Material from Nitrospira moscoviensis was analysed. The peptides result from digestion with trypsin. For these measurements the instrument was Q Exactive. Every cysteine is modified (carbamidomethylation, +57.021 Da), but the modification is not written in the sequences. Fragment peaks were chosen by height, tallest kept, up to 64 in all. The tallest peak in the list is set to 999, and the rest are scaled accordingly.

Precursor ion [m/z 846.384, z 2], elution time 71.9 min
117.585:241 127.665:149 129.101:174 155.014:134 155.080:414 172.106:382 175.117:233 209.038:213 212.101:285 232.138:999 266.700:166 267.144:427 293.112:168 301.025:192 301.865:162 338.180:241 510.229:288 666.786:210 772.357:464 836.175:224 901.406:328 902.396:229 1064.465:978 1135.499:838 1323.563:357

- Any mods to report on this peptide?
  Negative.

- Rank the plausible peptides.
  ITGPGMAYEYVYDGR
Estimated probability: 0.99

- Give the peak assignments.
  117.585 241 unassigned
127.665 149 unassigned
129.101 174 unassigned
155.014 134 unassigned
155.080 414 int GP
172.106 382 unassigned
175.117 233 y1
209.038 213 unassigned
212.101 285 int GPG
232.138 999 y2
266.700 166 unassigned
267.144 427 unassigned
293.112 168 int YE
301.025 192 unassigned
301.865 162 unassigned
338.180 241 unassigned
510.229 288 y4
666.786 210 unassigned
772.357 464 y6
836.175 224 unassigned
901.406 328 y7
902.396 229 b9-H2O
1064.465 978 y8
1135.499 838 y9
1323.563 357 y11

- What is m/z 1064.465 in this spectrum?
  The peak at m/z 1064.465 belongs to y8, i.e. the last 8 residues (YEYVYDGR), charge 1+.